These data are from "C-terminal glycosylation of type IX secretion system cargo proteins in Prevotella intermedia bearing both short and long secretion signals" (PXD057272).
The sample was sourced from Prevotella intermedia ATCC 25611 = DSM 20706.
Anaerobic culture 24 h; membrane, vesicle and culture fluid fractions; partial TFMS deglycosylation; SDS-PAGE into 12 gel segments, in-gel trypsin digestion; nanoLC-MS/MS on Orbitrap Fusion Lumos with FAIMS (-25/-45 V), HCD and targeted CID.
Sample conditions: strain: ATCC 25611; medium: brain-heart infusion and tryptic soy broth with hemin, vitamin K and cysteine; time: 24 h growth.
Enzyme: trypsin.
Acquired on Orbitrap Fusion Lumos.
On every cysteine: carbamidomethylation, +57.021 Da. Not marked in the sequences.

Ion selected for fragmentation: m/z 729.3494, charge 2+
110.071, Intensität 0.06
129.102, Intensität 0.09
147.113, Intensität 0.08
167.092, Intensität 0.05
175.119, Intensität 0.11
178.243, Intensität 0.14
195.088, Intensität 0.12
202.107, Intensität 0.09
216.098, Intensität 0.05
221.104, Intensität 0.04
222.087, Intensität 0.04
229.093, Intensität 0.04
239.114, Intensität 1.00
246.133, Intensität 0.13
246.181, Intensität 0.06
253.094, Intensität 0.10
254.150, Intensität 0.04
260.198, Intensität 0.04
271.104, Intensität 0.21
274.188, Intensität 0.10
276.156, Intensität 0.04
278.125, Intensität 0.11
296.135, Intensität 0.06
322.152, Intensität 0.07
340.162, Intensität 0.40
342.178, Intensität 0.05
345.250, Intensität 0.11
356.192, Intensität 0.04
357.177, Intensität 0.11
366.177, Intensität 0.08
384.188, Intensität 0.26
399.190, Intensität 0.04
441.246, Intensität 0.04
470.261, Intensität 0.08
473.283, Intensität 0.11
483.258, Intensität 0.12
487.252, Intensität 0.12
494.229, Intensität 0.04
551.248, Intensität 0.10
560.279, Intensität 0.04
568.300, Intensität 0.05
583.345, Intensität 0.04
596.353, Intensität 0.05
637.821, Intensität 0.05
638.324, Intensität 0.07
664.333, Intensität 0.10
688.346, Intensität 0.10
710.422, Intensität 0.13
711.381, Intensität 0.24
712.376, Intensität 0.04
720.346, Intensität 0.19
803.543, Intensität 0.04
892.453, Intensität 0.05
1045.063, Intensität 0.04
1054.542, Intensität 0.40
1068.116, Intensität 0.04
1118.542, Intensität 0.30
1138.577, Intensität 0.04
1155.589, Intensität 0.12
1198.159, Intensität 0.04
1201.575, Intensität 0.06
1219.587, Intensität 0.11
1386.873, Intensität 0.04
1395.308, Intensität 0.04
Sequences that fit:
* THTPEEVLGM[Oxidation]AEK, 99%
Formula: C61H100N16O23S
Mass error: -1.7 ppm
Share of listed intensity explained: 49%
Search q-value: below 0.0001
Measured neutral mass: 1456.684 Da
Stretches of unproven order: T1-H2, P4-E5, E6-V7, M10-A11
Matched peaks: y1 147.113, y2 276.156, y4 494.229, y5 551.248, y6 664.333, y8 892.453, y10 1118.542, y11 1219.587, b2 239.114, b3 340.162, y1-H2O 129.102, y5-CH4SO 487.252, y10-CH4SO 1054.542, y11-CH4SO 1155.589, y11-H2O 1201.575, b2-H2O 221.104, b3-H2O 322.152, prec-H2O++ 720.346, PEEVL internal 568.300, Imm-H 110.071